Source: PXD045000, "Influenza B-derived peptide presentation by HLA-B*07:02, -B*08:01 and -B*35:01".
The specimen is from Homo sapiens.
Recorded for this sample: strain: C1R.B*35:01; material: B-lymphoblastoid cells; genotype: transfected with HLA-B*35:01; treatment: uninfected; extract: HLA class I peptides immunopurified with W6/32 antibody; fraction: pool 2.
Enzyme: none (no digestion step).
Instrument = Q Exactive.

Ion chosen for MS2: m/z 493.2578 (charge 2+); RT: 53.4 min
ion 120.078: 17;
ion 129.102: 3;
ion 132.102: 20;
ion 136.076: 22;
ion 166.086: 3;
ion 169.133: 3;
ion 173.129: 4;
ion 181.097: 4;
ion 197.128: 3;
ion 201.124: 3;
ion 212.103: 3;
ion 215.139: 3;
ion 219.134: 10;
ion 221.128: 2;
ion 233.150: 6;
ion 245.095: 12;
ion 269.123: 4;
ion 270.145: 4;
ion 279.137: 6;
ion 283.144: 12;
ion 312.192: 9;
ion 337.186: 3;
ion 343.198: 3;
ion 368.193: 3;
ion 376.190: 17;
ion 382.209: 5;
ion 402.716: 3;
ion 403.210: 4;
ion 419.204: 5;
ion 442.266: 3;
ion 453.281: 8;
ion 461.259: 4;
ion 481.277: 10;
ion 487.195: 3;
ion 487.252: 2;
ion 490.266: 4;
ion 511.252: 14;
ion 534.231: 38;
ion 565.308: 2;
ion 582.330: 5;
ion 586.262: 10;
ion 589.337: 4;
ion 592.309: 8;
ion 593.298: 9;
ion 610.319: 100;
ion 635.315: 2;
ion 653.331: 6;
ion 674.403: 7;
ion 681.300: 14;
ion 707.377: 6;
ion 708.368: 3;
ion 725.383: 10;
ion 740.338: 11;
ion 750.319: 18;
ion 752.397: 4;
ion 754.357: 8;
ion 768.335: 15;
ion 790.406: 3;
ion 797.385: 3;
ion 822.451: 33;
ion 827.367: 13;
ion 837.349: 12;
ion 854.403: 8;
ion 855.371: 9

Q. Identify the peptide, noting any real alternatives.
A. VPNGIEPM[Oxidation]L
How sure: 99%

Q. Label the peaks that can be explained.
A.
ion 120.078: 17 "none";
ion 129.102: 3 "none";
ion 132.102: 20 "y1";
ion 136.076: 22 "none";
ion 166.086: 3 "none";
ion 169.133: 3 "a2";
ion 173.129: 4 "none";
ion 181.097: 4 "none";
ion 197.128: 3 "b2";
ion 201.124: 3 "none";
ion 212.103: 3 "none";
ion 215.139: 3 "y2-64";
ion 219.134: 10 "none";
ion 221.128: 2 "none";
ion 233.150: 6 "none";
ion 245.095: 12 "none";
ion 269.123: 4 "PNG internal";
ion 270.145: 4 "none";
ion 279.137: 6 "y2";
ion 283.144: 12 "none";
ion 312.192: 9 "y3-64";
ion 337.186: 3 "none";
ion 343.198: 3 "none";
ion 368.193: 3 "b4";
ion 376.190: 17 "y3";
ion 382.209: 5 "PNGI internal";
ion 402.716: 3 "none";
ion 403.210: 4 "none";
ion 419.204: 5 "none";
ion 442.266: 3 "none";
ion 453.281: 8 "a5";
ion 461.259: 4 "prec-64(2+)";
ion 481.277: 10 "b5";
ion 487.195: 3 "none";
ion 487.252: 2 "none";
ion 490.266: 4 "none";
ion 511.252: 14 "PNGIE internal";
ion 534.231: 38 "none";
ion 565.308: 2 "none";
ion 582.330: 5 "none";
ion 586.262: 10 "none";
ion 589.337: 4 "none";
ion 592.309: 8 "b6-18";
ion 593.298: 9 "b6-17";
ion 610.319: 100 "b6";
ion 635.315: 2 "none";
ion 653.331: 6 "none";
ion 674.403: 7 "none";
ion 681.300: 14 "none";
ion 707.377: 6 "b7";
ion 708.368: 3 "none";
ion 725.383: 10 "y7-64";
ion 740.338: 11 "none";
ion 750.319: 18 "none";
ion 752.397: 4 "none";
ion 754.357: 8 "none";
ion 768.335: 15 "none";
ion 790.406: 3 "b8-64";
ion 797.385: 3 "none";
ion 822.451: 33 "none";
ion 827.367: 13 "none";
ion 837.349: 12 "none";
ion 854.403: 8 "b8";
ion 855.371: 9 "none"

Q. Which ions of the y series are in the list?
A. y1, y2 and y3.